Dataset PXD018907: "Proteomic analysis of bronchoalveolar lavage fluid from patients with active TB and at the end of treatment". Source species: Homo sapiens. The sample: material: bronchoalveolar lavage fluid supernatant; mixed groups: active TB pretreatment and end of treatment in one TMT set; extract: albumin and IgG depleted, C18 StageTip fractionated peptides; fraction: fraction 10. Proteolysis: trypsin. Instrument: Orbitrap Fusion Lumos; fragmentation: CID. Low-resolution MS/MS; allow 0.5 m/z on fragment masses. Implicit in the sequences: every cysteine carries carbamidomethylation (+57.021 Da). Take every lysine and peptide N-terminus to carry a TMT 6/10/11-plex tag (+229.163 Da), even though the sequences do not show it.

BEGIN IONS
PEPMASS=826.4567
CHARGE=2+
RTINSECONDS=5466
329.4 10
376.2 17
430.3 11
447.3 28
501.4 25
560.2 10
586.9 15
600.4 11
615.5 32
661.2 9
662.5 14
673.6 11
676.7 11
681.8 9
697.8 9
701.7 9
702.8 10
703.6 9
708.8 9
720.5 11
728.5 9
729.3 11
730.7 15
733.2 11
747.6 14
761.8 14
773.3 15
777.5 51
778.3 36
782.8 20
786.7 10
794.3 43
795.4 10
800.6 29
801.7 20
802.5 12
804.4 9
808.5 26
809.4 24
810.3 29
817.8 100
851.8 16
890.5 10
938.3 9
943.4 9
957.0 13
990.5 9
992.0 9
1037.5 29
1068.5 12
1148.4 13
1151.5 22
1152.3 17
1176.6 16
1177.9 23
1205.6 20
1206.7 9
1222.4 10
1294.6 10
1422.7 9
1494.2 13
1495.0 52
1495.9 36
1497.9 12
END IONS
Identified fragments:
376.2,y_1
430.3,b_2
447.3,y_2
501.4,b_3
560.2,y_3
615.5,b_4
720.5,y_4
817.8,parent-H2O++
1037.5,y_6
1151.5,y_7
1205.6,b_8
1206.7,b_8 13C
1222.4,y_8
Candidates, best first:
1. SLANWMCLAK	secure, 99%
Modified residues: only the fixed ones
Precursor mass error: -0.2 ppm
Cleavages seen: 7 of 9
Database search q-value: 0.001
Peptide ends: one end was not made by the enzyme
Order not shown by the fragments: S1-L2, W5-M6